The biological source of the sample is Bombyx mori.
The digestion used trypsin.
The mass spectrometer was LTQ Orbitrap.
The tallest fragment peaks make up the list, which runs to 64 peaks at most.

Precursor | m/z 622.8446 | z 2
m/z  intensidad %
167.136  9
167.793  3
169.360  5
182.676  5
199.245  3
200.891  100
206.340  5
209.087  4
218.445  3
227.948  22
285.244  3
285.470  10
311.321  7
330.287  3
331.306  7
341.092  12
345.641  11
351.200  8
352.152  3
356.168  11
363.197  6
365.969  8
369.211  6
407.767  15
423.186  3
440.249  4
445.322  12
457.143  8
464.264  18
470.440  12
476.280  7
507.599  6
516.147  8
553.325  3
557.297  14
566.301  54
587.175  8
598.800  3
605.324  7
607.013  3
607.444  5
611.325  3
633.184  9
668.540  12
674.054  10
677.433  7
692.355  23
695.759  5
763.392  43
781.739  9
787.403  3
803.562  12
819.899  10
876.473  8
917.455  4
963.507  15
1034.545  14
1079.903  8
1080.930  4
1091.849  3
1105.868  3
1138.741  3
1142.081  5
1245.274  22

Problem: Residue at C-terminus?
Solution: R (arginine).

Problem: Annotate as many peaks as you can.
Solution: {"363.20": "y3 +STR", "476.28": "y4 +I", "605.32": "y5 +E", "692.36": "y6 +S", "763.39": "y7 +A", "876.47": "y8 +I", "963.51": "y9 +S", "1034.55": "y10 +A", "566.30": "y11++ +P", "369.21": "b4", "557.30": "y11-H2O++", "351.20": "b4-H2O", "440.25": "int(PASIA)"}

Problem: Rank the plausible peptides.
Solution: IPASIASEISTR
Est. probability: 99%

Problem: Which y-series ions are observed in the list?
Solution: y3, y4, y5, y6, y7, y8, y9, y10 and y11.

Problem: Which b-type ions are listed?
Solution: b4.

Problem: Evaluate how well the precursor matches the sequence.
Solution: Error in ppm: -2.1 (calculated m/z 622.8459).

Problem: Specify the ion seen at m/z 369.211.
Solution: m/z 369.211 is identified as b4, representing the first 4 residues (IPAS), charge 1+.